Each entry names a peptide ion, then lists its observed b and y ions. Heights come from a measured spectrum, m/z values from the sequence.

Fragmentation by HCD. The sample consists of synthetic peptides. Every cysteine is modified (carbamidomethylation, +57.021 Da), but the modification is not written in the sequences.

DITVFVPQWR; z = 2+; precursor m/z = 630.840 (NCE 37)
175.119, 15 y1
229.118, 38 b2
330.166, 27 b3
361.198, 6 y2
429.234, 6 b4
489.257, 3 y3
576.303, 1 b5
586.310, 94 y4
685.378, 32 y5
832.446, 100 y6
931.515, 21 y7
1032.562, 22 y8

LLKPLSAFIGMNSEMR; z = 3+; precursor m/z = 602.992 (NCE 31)
175.119, 10 y1
227.175, 4 b2
306.159, 10 y2
362.242, 2 b7^2
435.202, 4 y3
435.776, 4 b8^2
469.215, 3 y8^2
522.234, 10 y4
636.277, 33 y5
652.439, 2 b6
723.476, 21 b7
767.317, 20 y6
790.900, 2 y14^2
824.339, 100 y7
870.545, 34 b8
937.423, 15 y8
983.629, 2 b9
1040.650, 5 b10
1084.491, 2 y9

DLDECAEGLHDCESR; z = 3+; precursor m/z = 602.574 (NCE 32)
175.119, 9 y1
229.118, 61 b2
262.151, 37 y2
344.145, 28 b3
391.194, 5 y3
402.159, 32 y6^2
458.701, 5 y7^2
473.188, 4 b4
487.211, 40 y8^2
551.224, 30 y4
551.733, 29 y9^2
587.251, 56 y10^2
666.251, 41 y5
667.267, 85 y11^2
731.788, 34 y12^2
789.301, 100 y13^2
803.310, 59 y6
916.394, 9 y7
973.416, 42 y8
1102.458, 19 y9
1173.495, 15 y10
1333.526, 3 y11

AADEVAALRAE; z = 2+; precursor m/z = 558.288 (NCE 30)
143.081, 15 b2
148.060, 3 y1
219.098, 4 y2
258.108, 24 b3
365.216, 1 y7^2
375.199, 14 y3
387.151, 27 b4
486.219, 9 b5
488.283, 17 y4
557.257, 4 b6
559.320, 36 y5
628.294, 2 b7
630.357, 100 y6
729.425, 30 y7
858.468, 9 y8
897.479, 3 b9
973.495, 13 y9

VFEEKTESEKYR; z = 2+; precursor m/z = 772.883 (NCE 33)
175.119, 18 y1
247.144, 57 b2
338.182, 12 y2
376.187, 28 b3
456.725, 2 y7^2
466.277, 21 y3
505.229, 10 b4
520.772, 22 y8^2
585.293, 26 y9^2
595.320, 6 y4
633.324, 4 b5
649.815, 33 y10^2
682.352, 33 y5
723.349, 52 y11^2
734.372, 7 b6
811.394, 35 y6
863.415, 3 b7
912.442, 100 y7
950.447, 2 b8
1040.537, 43 y8
1169.580, 30 y9
1207.584, 2 b10
1298.622, 36 y10
1445.691, 3 y11

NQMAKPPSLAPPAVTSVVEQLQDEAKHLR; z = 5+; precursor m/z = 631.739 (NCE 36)
175.119, 42 y1
243.109, 100 b2
288.203, 37 y2
312.701, 3 y5^2
374.149, 40 b3
377.222, 8 y6^2
425.262, 86 y3
434.735, 7 y7^2
445.186, 29 b4
456.241, 4 y11^3
484.255, 7 b9^2
498.765, 17 y8^2
519.774, 40 b10^2
553.357, 29 y4
555.307, 41 y9^2
568.300, 26 b11^2
573.281, 7 b5
616.826, 10 b12^2
619.336, 34 y10^2
624.394, 48 y5
652.345, 33 b13^2
670.334, 5 b6
683.857, 64 y11^2
701.879, 5 b14^2
706.383, 7 y19^3
733.392, 100 y12^2
753.437, 55 y6
782.926, 20 y13^2
826.442, 30 y14^2
854.419, 7 b8
868.464, 80 y7
876.966, 25 y15^2
926.500, 3 y16^2
967.503, 7 b9
996.522, 82 y8
1010.545, 9 y18^2
1038.540, 93 b10
1109.606, 55 y9
1237.665, 17 y10
1303.683, 6 b13
1366.707, 20 y11
1465.776, 6 y12

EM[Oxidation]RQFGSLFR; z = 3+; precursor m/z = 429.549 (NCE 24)
175.119, 7 y1
218.139, 4 y3^2
261.655, 5 y4^2
281.126, 3 b4^2
322.187, 44 y2
354.660, 3 b5^2
363.700, 1 y6^2
435.271, 40 y3
505.780, 16 y8^2
522.303, 60 y4
561.245, 3 b4
579.325, 100 y5
726.393, 13 y6
765.335, 1 b6
852.367, 1 b7

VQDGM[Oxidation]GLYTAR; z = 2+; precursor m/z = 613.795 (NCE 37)
175.119, 50 y1
228.134, 50 b2
246.156, 22 y2
343.161, 11 b3
347.204, 37 y3
510.267, 74 y4
623.351, 22 y5
680.373, 100 y6
827.408, 9 y7
884.429, 37 y8
981.435, 7 b9
999.456, 63 y9

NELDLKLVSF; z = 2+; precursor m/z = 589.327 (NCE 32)
166.086, 84 y1
244.093, 100 b2
253.118, 99 y2
357.177, 27 b3
472.204, 25 b4
585.288, 14 b5
593.366, 26 y5
706.450, 22 y6
713.383, 7 b6
821.477, 35 y7
826.467, 32 b7
925.535, 22 b8
934.561, 30 y8

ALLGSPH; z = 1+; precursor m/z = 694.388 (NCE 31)
156.077, 16 y1
185.128, 2 b2
253.130, 100 y2
298.213, 1 b3
340.162, 7 y3
397.183, 14 y4
442.266, 4 b5
510.267, 14 y5
539.319, 2 b6
623.351, 1 y6

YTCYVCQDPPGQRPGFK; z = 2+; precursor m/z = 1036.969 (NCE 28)
425.149, 3 b3
448.255, 4 y4
588.212, 6 b4
604.357, 2 y5
687.281, 9 b5
824.899, 1 y14^2
847.311, 3 b6
886.489, 3 y8
904.914, 5 y15^2
955.438, 1 y16^2
963.917, 1 b16^2
975.370, 3 b7
983.542, 100 y9
1090.397, 28 b8
1098.569, 3 y10
1386.658, 6 y12
1485.727, 2 y13